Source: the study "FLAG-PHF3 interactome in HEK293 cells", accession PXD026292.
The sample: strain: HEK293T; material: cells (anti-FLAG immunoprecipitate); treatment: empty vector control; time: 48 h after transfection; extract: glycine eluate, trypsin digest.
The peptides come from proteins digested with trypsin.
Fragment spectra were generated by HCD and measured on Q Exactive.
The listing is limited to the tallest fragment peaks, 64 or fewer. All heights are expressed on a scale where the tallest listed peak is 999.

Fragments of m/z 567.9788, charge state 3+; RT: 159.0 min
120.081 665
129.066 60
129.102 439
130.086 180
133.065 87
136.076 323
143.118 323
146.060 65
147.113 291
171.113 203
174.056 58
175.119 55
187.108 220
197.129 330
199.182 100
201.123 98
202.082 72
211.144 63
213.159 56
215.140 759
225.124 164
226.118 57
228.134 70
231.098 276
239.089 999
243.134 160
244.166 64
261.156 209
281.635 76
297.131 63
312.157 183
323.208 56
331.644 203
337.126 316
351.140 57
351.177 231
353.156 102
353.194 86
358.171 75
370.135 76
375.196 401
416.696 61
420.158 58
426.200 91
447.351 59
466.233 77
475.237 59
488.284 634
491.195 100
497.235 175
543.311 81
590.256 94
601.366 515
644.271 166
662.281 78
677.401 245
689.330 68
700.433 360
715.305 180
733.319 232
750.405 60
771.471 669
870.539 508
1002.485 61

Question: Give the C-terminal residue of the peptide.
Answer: The residue is lysine (K).

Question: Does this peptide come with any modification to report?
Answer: Yes. The peptide carries the following: oxidation on M7.

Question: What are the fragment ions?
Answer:
129.07 int(GA)
129.10 y(1)-H2O
130.09 y(1)-NH3
143.12 int(AV-CO)
147.11 y(1)
171.11 int(AV)
201.12 int(IS)
202.08 int(SGG)
213.16 int(VL)
215.14 a(2)
225.12 b(2)-H2O
228.13 int(LN)
243.13 b(2)
261.16 y(2)
312.16 b(3)-H2O
358.17 y(3)-NH3
375.20 y(3)
426.20 b(5)-H2O
488.28 y(4)
497.24 b(6)-H2O
601.37 y(5)
644.27 b(7)-H2O
662.28 b(7)
700.43 y(6)
715.31 b(8)-H2O
733.32 b(8)
771.47 y(7)
870.54 y(8)
1002.49 b(11)

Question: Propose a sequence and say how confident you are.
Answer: EISGGAM(+15.99)AVVAVLLNNK
Conf.: 0.99